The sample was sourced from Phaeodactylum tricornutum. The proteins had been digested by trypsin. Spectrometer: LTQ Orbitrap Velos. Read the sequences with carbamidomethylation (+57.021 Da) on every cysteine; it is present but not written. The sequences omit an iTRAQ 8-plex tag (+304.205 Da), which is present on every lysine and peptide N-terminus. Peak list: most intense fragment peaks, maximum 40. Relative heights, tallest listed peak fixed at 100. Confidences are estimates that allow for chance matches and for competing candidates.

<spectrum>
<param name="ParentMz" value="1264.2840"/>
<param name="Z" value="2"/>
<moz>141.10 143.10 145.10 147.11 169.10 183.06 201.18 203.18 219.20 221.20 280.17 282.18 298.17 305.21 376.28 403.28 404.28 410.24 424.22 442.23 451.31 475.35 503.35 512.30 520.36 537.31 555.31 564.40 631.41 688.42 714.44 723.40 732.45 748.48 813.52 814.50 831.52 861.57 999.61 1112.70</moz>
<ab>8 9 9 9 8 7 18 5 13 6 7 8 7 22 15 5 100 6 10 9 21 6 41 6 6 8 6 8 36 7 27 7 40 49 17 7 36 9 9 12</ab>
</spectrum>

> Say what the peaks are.
451.31 is y(1), 564.40 is y(2), 748.48 is y(4), 861.57 is y(5), 404.28 is b(1), 503.35 is b(2), 631.41 is b(3), 732.45 is b(4), 831.52 is b(5), 999.61 is b(7), 1112.70 is b(8), 714.44 is b(4)-H2O, 813.52 is b(5)-H2O, 814.50 is b(5)-NH3, 376.28 is a(1), 475.35 is a(2), 141.10 is int PA-CO, 169.10 is int PA, 280.17 is int TVP-H2O, 282.18 is int PAL, 298.17 is int TVP, 442.23 is int PLSGS, 555.31 is int PLSGSI, 305.21 is intact tag

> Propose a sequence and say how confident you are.
1. VVQTVPALPLSGSILPSIK [99%]

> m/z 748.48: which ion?
That peak, m/z 748.48, is y(4): the last 4 residues (PSIK), charge 1+.